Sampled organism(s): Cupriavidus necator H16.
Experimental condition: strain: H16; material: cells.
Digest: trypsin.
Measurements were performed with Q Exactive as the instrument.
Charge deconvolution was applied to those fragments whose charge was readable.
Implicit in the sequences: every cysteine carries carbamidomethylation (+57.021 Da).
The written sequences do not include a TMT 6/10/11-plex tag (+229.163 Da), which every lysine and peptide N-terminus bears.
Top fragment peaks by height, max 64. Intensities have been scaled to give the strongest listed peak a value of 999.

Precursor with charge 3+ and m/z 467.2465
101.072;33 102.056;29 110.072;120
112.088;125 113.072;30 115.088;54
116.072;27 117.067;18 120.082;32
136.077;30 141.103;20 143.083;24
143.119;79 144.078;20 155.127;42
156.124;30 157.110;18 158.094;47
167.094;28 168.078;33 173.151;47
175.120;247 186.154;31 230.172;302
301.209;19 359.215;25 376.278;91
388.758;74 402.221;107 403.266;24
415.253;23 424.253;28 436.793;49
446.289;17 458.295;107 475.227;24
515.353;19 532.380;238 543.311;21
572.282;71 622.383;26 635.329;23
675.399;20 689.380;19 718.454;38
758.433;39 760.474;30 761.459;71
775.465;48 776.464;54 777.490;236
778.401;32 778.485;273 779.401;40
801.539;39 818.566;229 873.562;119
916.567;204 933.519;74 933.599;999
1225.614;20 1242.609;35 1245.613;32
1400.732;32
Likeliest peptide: AGGQERPGAGDR (prob. 0.90)
Formula: C53[13C]4H95N20[15N]O20; Intensity explained: 19%; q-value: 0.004; Protein: DUF3300 domain-containing protein (H16_A1272, Q0KC59); Location: 328-339; Protein's organism: Cupriavidus necator; Observed mass: 1398.718 Da
Peak labels:
101.072: Q immonium
102.056: E immonium
112.088: R-NH3 immonium
157.110: y1-H2O
158.094: y1-NH3
175.120: y1
230.172: intact tag
301.209: b1
415.253: b3
475.227: y5
543.311: b4
572.282: y6
1225.614: b11